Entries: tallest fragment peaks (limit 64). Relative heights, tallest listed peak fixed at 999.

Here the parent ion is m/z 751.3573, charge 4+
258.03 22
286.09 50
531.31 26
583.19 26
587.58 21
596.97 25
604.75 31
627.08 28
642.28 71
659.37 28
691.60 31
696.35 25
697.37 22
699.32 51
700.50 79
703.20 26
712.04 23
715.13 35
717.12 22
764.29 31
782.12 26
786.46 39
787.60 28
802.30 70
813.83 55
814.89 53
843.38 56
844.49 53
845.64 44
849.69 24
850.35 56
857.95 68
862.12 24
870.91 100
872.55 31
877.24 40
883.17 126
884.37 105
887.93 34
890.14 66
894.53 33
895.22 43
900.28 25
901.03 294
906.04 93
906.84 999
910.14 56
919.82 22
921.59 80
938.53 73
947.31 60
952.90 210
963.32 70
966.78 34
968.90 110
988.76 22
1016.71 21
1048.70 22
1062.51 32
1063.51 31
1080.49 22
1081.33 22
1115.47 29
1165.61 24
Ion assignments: 642.28 -> y5, 699.32 -> y6, 786.46 -> y7, 843.38 -> y8, 1115.47 -> y11, 883.17 -> y25^3, 906.84 -> y26^3, 968.90 -> y27^3, 286.09 -> b2, 1080.49 -> b20^2, 952.90 -> b27^3
Top hit: VWAVNNGHMTPSGHNWVSGQGSGPRIQE
Confidence: confident
Alternative assignments: none in contention
Modifications: none; Formula: C129H192N42O40S; Precursor error: -0.0 ppm; Bond coverage: 9 of 27; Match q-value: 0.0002; From protein: Elongation factor 3 (tef3, O94489); Location: 970-997; Taxon: Schizosaccharomyces pombe

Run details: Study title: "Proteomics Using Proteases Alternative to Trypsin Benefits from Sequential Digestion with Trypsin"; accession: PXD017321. The sample is from Schizosaccharomyces pombe OY26. Sample details: strain: oy26; material: whole cell lysate; extract: in-gel digest with GluC. Digestion of the proteins employed Glu-C. Fragmentation was carried out by CID, with LTQ Orbitrap Elite as the instrument. Low-resolution MS/MS; allow 0.5 m/z on fragment masses.